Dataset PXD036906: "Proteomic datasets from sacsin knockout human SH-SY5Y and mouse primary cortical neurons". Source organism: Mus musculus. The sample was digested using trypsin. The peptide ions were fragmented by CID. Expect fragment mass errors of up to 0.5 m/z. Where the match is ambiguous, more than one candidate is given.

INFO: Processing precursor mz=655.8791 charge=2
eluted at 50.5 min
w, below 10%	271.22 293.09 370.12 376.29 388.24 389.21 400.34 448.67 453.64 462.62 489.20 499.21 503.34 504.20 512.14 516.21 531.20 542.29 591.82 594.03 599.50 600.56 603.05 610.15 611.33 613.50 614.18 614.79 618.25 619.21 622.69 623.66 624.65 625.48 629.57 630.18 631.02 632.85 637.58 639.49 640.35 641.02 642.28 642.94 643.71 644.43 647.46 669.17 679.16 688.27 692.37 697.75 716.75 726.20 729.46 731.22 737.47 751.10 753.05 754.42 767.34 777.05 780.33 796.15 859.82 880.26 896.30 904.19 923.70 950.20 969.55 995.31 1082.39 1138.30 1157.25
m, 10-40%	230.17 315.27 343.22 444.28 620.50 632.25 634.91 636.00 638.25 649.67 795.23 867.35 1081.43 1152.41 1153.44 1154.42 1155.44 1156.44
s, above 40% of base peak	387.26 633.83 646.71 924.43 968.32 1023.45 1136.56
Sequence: (tmt)-ITSTYEVIR [0.99]
Chemical formula: C56[13C]4H100N13[15N]O18; Calculated monoisotopic mass: 1309.7445 Da; Backbone bonds with an ion: 8 of 8; Source protein: Protein piccolo (Pclo, Q9QYX7); Residues: 3902-3910; Organism: Mus musculus; Precursor neutral mass: 1309.744 Da; Residues the ladder does not order: none
Fragment matches:
387.26 → y3
516.21 → y4
780.33 → y6
867.35 → y7
968.32 → y8
343.22 → b1
444.28 → b2
531.20 → b3
632.25 → b4
795.23 → b5
924.43 → b6
1023.45 → b7
1136.56 → b8
370.12 → y3-NH3
499.21 → y4-NH3
315.27 → a1
503.34 → a3
767.34 → a5
646.71 → p-H2O++
388.24 → y3 isotope
796.15 → b5 isotope